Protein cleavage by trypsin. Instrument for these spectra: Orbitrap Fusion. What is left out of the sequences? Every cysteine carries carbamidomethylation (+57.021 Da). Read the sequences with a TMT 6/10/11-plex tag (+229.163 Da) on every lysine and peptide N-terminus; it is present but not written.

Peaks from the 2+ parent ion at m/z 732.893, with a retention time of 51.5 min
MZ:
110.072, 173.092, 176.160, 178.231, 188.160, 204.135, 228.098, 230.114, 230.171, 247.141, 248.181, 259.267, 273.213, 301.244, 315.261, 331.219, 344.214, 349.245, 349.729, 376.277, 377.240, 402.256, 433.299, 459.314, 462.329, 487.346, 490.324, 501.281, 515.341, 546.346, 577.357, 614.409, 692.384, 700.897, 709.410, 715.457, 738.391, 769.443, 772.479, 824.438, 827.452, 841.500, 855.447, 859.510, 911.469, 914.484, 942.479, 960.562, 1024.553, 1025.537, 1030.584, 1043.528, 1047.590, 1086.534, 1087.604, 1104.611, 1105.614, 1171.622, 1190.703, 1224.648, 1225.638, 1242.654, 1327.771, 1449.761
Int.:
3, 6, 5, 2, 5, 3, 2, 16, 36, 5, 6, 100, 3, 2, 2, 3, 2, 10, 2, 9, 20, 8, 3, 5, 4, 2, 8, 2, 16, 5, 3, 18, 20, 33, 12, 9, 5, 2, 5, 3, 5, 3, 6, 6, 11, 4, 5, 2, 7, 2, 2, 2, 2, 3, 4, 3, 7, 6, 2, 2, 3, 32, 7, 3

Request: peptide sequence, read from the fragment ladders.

The precursor has m/z 732.893 and charge 2+, which gives a neutral mass of 1463.771 Da.

With a proton (1.007) as the starting point, the b ladder from the N-terminus reads:
b1 377.240: +376.233 = F with the terminal +229.16
b2 490.324: +113.084 = L/I
b3 577.357: +87.033 = S
b4 692.384: +115.027 = D
b5 855.447: +163.063 = Y
b6 942.479: +87.032 = S
Last b ion to whole peptide (MH+, less water): 504.29 = maybe K(+229.16) + M(+15.99); order not shown

Putting the steps together: FLSDYS<gap 504.29>. This is not a full sequence. Mass does not tell L from I, so L stands for either.

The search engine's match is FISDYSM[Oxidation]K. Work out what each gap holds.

- M[Oxidation]K[TMT6plex]: calculated 504.293, observed 504.29
The peptide's calculated mass is 1463.774 Da.

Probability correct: 0.99
Interpreted peaks: 230.171 cleaved tag, 700.897 precursor-CH4SO 2+, 692.384 b4, 377.240 b1, 709.410 y4-CH4SO, 911.469 y6-CH4SO, 349.245 a1, 376.277 y1, 490.324 b2, 1024.553 y7-CH4SO, 855.447 b5, 459.314 y2-CH4SO, 546.346 y3-CH4SO, 827.452 a5, 942.479 b6, 462.329 a2, 914.484 a6, 577.357 b3, 824.438 y5-CH4SO